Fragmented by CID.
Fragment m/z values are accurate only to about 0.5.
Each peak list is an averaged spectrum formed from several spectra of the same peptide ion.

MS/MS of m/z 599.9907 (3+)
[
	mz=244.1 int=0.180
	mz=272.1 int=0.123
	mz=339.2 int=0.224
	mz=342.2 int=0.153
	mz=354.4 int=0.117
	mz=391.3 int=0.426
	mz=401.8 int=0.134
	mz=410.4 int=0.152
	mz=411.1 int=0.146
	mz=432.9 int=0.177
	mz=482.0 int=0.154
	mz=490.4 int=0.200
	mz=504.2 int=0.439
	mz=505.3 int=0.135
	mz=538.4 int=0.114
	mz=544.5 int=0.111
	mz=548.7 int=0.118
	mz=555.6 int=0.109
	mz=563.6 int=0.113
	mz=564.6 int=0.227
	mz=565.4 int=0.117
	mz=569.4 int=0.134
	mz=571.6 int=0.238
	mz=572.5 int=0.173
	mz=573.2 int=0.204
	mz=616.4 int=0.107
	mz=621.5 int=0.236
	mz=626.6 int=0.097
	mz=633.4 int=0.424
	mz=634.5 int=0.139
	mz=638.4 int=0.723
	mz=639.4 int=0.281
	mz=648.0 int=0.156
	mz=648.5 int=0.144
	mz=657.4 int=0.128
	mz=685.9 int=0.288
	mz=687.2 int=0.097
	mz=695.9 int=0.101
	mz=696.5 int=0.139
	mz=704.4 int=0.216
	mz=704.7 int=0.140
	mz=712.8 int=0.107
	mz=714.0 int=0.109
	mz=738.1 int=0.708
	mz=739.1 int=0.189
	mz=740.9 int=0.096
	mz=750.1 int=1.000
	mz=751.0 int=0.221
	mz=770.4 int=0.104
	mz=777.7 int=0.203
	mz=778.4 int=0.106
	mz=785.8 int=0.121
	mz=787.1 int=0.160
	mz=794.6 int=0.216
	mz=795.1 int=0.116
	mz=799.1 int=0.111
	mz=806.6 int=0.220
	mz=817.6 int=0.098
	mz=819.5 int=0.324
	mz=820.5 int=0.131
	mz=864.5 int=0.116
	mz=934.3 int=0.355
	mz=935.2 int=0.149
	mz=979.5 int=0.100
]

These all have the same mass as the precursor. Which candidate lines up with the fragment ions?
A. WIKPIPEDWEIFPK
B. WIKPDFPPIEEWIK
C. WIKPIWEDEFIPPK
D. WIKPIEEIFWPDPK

WIKPIPEDWEIFPK, labeled A.

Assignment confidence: 99%
Annotated peaks: 750.1 = y12²⁺ | 638.4 = b5 | 504.2 = y4 | 391.3 = y3 | 633.4 = y5 | 934.3 = y7 | 819.5 = y6 | 685.9 = y11²⁺ | 639.4 = b5 iso1 | 806.6 = y13²⁺ | 704.4 = b11²⁺ | 490.4 = b8²⁺ | 244.1 = y2 | 432.9 = b7²⁺ | 648.0 = b10²⁺ | 410.4 = y6²⁺ or b3-H2O | 935.2 = y7 iso1 | 634.5 = y5 iso1 | 505.3 = y4 iso1 | 820.5 = y6 iso1 | 272.1 = a2 | 864.5 = b7 | 979.5 = b8